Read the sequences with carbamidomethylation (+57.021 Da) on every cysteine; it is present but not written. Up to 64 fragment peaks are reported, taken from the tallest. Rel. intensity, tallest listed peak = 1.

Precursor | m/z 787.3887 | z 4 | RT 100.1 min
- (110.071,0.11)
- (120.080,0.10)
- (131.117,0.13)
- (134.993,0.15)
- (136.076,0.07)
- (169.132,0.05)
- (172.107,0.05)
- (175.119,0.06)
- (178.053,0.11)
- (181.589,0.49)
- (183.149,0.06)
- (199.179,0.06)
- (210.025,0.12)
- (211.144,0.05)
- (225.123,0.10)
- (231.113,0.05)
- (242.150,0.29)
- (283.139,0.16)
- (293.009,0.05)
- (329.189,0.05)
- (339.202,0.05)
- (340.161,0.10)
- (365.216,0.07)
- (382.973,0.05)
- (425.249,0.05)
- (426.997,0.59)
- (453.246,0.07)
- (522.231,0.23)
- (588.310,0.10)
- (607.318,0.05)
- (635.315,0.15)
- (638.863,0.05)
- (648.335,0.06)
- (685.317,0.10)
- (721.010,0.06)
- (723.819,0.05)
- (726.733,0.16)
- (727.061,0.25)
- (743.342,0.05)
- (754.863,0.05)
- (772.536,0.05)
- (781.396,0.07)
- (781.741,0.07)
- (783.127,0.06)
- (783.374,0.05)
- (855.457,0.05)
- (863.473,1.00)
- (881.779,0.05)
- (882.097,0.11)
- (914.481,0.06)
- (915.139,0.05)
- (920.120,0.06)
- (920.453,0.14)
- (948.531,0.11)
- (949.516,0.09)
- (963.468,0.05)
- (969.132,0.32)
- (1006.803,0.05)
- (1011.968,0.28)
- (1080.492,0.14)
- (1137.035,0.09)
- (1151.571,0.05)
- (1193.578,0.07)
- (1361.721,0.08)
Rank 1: LQFDGSLIIHPLQAEDAGTYSCGSTRPGR
Match probability: 90%
Calculated mass: 3145.5251 Da; Precursor error: +0.2 ppm; Bond coverage: 10 of 28; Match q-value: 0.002; Protein: Papilin (PAPLN, O95428); Residues: 957-985; Organism: Homo sapiens; Observed mass: 3145.526 Da; Residues whose order the peaks leave open: L1-Q2, G5-L7, P11-D16, A17-R26, P27-G28
Annotation:
969.132  y27 3+
242.150  b2
1011.968  y19 2+
920.453  y26 3+ M+1
1080.492  y20 2+
110.071  imm H
685.317  y13 2+
225.123  b2-NH3
120.080  imm F
1137.035  y21 2+
136.076  imm Y
1193.578  y22 2+
175.119  y1
920.120  y26 3+
783.127  p-NH3 4+
881.779  y25 3+
783.374  p-NH3 4+ M+1
329.189  y3
339.202  int PLQ

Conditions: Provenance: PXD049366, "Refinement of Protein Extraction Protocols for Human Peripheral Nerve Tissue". Organism of origin: Homo sapiens. Conditions of this sample: material: sural nerve tissue, fresh frozen; extract: RIPA buffer then 8 M urea, Bullet Blender; dose: 600 µg tissue. Protease: trypsin. Fragmentation was carried out by HCD, with Orbitrap Eclipse as the instrument.